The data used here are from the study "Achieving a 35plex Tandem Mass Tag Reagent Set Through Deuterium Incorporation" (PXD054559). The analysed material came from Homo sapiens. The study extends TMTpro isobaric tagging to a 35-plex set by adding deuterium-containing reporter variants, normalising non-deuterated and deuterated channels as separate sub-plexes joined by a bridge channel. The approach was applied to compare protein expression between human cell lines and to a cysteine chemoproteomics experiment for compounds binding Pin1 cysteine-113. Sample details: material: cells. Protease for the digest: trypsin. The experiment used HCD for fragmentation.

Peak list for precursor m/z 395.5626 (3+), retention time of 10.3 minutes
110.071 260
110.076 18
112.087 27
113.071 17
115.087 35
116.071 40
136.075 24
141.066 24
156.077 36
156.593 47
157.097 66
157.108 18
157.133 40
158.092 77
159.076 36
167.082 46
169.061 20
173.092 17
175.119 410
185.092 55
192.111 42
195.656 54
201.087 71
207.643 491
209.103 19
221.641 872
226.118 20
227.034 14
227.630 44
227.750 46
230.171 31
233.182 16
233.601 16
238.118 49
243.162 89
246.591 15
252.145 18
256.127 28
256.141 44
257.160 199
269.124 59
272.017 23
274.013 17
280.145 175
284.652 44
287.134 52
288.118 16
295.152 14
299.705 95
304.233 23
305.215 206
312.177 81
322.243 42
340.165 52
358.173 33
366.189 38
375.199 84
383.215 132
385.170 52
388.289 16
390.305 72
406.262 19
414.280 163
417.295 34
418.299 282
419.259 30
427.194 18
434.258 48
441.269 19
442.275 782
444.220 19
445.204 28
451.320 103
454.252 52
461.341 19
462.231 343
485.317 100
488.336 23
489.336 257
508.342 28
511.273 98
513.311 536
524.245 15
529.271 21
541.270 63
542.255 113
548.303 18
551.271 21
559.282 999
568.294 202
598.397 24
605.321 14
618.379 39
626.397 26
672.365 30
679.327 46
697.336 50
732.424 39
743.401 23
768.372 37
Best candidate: (+304.21)-HAIPSAER 99%
Theoretical neutral mass: 1183.6634 Da
Mass error: +2.2 ppm
Matched intensity: 64%
Bonds covered: 7 of 7
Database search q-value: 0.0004
Protein: La-related protein 4B (LARP4B, Q92615)
Residues: 420-427
Protein's organism: Homo sapiens
Order taken from the database: none
Peak identities: 175.119 [y1], 375.199 [y3], 462.231 [y4], 559.282 [y5], 280.145 [y5²⁺], 672.365 [y6], 743.401 [y7], 442.275 [b1], 221.641 [b1²⁺], 513.311 [b2], 257.160 [b2²⁺], 626.397 [b3], 441.269 [b6²⁺], 157.108 [y1-H2O], 158.092 [y1-NH3], 287.134 [y2-NH3], 358.173 [y3-NH3], 444.220 [y4-H2O], 445.204 [y4-NH3], 541.270 [y5-H2O], 542.255 [y5-NH3], 414.280 [a1], 485.317 [a2], 598.397 [a3], 141.066 [internal SA-H2O], 157.097 [internal PS-CO], 159.076 [internal SA], 167.082 [internal PS-H2O], 173.092 [internal AE-CO], 185.092 [internal PS], 201.087 [internal AE], 238.118 [internal PSA-H2O], 256.127 [internal PSA], 288.118 [internal SAE], 385.170 [internal PSAE], 110.071 [immonium H], 112.087 [immonium R-NH3], 305.215 [intact tag]